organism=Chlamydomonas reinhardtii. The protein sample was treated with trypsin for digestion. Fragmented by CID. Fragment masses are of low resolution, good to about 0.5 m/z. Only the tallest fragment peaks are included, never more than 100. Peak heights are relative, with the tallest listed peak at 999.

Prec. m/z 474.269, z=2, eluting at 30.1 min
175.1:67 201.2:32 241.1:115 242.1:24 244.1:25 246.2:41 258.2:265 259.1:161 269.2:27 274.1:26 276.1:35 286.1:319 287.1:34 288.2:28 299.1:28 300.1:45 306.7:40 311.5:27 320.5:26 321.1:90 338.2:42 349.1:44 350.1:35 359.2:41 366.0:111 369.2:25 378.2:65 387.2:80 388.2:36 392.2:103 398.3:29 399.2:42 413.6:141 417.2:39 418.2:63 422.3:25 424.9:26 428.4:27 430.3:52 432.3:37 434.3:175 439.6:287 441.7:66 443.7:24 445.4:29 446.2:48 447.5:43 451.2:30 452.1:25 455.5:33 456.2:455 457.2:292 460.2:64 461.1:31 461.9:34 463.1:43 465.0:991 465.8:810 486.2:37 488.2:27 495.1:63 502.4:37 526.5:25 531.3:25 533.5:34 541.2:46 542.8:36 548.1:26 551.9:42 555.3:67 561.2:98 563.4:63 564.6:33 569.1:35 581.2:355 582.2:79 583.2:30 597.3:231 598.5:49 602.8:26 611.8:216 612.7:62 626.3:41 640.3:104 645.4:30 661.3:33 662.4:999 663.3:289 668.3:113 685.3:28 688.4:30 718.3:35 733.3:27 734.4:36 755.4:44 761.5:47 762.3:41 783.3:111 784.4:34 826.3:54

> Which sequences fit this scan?
WVTTTIAR, probability 99%

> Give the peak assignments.
mz,ion
175.1,y(1) +R
246.2,y(2) +A
561.2,y(5) +TTI
662.4,y(6) +T
761.5,y(7) +V
286.1,b(2) +WV
387.2,b(3) +T
488.2,b(4) +T
369.2,b(3)-H2O
755.4,b(7)-H2O
258.2,a(2)
465.0,prec-H2O^2+
663.3,y(6) isotope

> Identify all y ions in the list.
y1, y2, y5, y6 and y7.

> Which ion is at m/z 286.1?
The ion at m/z 286.1 is b(2), corresponding to the first 2 residues (WV), charge 1+.

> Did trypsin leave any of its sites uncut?
Missed sites: 0.

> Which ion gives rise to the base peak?
At m/z 662.4: y(6), corresponding to the last 6 residues (TTTIAR), charge 1+.